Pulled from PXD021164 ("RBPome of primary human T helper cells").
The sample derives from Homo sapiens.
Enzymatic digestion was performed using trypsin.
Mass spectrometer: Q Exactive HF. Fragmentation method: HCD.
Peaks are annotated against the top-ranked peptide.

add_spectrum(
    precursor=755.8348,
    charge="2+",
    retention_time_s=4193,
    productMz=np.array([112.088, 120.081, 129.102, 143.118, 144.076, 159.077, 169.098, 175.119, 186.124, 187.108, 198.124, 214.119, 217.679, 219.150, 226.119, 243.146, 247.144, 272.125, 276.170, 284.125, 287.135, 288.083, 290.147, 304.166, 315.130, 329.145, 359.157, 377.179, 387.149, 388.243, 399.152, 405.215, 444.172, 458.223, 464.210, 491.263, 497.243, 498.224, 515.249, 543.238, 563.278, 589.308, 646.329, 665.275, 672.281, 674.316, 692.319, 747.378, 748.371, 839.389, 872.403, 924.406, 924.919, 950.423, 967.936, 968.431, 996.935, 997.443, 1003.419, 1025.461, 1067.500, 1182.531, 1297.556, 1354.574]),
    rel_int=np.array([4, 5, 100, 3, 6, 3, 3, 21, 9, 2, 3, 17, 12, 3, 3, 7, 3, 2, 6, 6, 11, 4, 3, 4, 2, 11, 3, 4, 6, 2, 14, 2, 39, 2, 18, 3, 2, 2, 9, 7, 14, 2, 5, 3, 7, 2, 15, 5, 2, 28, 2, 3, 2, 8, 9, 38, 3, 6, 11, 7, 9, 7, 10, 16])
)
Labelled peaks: 175.119 y1, 290.147 y2, 377.179 y3, 464.210 y4, 563.278 y5, 692.319 y6, 839.389 y7, 968.431 y8, 1067.500 y9, 1182.531 y10, 1297.556 y11, 1354.574 y12, 214.119 b2, 329.145 b3, 444.172 b4, 543.238 b5, 672.281 b6, 674.316 y6-18, 950.423 y8-18, 129.102 a1, 186.124 a2, 515.249 a5, 169.098 internal-VS-18, 187.108 internal-VS, 288.083 internal-GDD, 387.149 internal-GDDV, 112.088 immonium R-17, 120.081 immonium F
Sequence: [+57.0215]-VGDDVEFEVSSDR
ID confidence: 90%
Modified residues: carbamidomethylation on the N-terminus
Chemical formula: C62H95N17O27
Precursor error: -2.2 ppm
Intensity explained: 72%
Bonds covered: 12 of 12
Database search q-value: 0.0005
Protein: Cold shock domain-containing protein E1 (CSDE1, O75534)
Species: Homo sapiens
Precursor neutral mass: 1509.655 Da
Stretches of unproven order: none